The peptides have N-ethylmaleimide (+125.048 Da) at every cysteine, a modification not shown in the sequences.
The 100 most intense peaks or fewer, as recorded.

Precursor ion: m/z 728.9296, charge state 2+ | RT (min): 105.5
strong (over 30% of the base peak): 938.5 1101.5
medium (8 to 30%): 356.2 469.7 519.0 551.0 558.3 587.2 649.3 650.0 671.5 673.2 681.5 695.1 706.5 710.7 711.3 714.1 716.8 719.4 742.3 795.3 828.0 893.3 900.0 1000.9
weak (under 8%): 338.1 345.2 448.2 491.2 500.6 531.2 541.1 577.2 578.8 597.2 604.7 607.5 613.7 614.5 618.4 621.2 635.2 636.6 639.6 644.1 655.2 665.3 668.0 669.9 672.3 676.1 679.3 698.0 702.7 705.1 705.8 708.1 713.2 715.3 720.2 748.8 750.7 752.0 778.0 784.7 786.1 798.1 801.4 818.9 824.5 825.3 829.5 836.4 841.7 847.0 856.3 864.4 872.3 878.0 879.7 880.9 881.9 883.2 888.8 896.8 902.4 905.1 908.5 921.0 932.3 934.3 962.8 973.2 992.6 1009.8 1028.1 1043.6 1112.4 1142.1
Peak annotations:
ion	m/z
b3-H2O	338.1
y3	345.2
b3	356.2
y9++	469.7
a4	491.2
b4	519.0
y5	558.3
y6	671.5
y6 iso1	672.3
y7	742.3
y9	938.5
y10	1101.5
b10	1112.4
Possible peptides: {"ELIYPVALNVGLR": "confident, 99%"}
Modifications: none
Share of listed intensity explained: 28%
Backbone bonds with an ion: 6 of 12
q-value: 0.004
Peptide ends: one end was not made by the enzyme

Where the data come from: Enzyme: trypsin. Fragmentation by CID; spectra measured on Orbitrap Fusion Lumos. Expect fragment mass errors of up to 0.5 m/z.